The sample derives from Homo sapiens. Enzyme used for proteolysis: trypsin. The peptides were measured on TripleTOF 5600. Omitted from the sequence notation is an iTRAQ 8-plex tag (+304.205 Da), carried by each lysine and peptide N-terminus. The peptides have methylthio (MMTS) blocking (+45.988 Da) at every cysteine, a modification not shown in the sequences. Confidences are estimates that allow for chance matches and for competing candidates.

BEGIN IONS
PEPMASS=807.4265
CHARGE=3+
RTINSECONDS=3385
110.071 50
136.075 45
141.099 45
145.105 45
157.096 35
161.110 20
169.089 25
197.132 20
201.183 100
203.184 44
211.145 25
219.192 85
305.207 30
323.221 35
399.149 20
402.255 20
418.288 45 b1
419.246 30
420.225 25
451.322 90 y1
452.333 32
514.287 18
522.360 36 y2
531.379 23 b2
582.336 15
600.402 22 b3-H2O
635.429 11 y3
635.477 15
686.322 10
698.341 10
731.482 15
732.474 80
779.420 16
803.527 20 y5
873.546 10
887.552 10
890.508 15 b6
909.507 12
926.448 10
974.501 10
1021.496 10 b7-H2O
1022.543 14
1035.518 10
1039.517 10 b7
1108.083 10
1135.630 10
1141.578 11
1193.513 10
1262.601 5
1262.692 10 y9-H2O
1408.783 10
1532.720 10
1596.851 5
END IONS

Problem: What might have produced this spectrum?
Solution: IISNASCTTNCLAPLAK (prob. 99%)

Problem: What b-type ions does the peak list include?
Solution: b1, b2, b6 and b7.